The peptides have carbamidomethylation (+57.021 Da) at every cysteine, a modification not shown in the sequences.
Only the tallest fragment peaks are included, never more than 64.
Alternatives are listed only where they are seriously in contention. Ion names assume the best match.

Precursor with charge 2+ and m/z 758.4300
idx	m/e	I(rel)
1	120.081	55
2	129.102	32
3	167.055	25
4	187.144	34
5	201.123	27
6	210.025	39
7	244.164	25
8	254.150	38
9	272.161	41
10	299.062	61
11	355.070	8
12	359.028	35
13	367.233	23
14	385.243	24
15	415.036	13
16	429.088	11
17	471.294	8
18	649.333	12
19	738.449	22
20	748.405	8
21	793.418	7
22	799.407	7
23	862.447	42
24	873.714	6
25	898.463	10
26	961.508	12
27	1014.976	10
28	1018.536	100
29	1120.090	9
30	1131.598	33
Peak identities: {"int SL": 201.123, "a_3": 244.164, "b_3-H2O": 254.150, "b_3": 272.161, "b_4-H2O": 367.233, "b_4": 385.243, "y_5": 649.333, "y_6": 748.405, "y_7": 862.447, "y_8": 961.508, "y_9": 1018.536, "y_10": 1131.598}
Putative peptide: IASLLGVNVTELMR (confidence 99%)
Formula: C66H118N18O20S; Calculated monoisotopic mass: 1514.8490 Da; Error: -2.4 ppm; Protein match: Non-muscle myosin heavy chain II (nmy-2, Q22869); Position in protein: 394-407

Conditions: The sample was sourced from Caenorhabditis elegans. The study asks whether mild iron depletion, through frataxin silencing or the iron chelator bipyridine, protects C. elegans against hypoxia-, age- and proteotoxicity-induced neuromuscular decline, possibly by counteracting ferroptosis. Proteomics of worm lysates was used to examine the mechanism. Sample conditions: material: whole worms; extract: tryptic digest of worm lysate. Proteins were cut into peptides with trypsin. Spectra were acquired on Q Exactive.